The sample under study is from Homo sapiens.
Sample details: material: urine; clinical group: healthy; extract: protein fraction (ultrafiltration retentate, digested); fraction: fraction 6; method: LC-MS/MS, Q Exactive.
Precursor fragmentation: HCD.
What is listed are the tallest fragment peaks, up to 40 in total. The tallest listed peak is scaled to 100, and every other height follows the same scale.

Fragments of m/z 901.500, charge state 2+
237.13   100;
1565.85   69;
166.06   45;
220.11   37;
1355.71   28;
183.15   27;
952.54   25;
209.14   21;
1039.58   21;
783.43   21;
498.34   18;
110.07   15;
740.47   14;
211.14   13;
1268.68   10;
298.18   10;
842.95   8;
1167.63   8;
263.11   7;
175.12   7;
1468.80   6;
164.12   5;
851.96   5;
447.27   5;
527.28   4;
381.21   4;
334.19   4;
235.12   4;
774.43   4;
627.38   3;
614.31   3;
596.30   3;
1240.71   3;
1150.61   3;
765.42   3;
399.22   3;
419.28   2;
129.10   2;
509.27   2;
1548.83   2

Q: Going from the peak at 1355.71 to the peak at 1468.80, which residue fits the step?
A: Subtraction gives 113.09, which matches the residue mass of leucine or isoleucine (L/I) (113.08).

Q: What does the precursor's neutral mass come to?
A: 1800.985 Da. Working: subtract the proton mass 1.00728 from the m/z, then multiply by 2.

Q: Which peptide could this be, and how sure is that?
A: VHPISTQSPDLEPILR
Match confidence: 0.90

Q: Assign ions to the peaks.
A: 237.13 [b2], 1565.85 [y14], 1355.71 [y12], 183.15 [int PI-CO], 952.54 [y8], 209.14 [a2], 1039.58 [y9], 783.43 [y14++], 498.34 [y4], 110.07 [immonium H], 740.47 [y6], 211.14 [int PI], 1268.68 [y11], 298.18 [int PIS], 842.95 [y15-H2O++], 1167.63 [y10], 175.12 [y1], 1468.80 [y13], 851.96 [y15++], 447.27 [b4], 527.28 [int PISTQ], 334.19 [b3], 235.12 [int HP], 774.43 [y14-H2O++], 627.38 [y5], 614.31 [int PISTQS], 1150.61 [y10-NH3], 399.22 [int PIST], 419.28 [a4], 1548.83 [y14-NH3]

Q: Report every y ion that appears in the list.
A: y1, y4, y5, y6, y8, y9, y10, y11, y12, y13, y14 and y15.

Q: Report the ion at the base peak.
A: m/z 237.13 = b2; the first 2 residues (VH), charge 1+.

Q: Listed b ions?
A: b2, b3 and b4.

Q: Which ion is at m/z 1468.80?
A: m/z 1468.80 is y13: the last 13 residues (ISTQSPDLEPILR), charge 1+.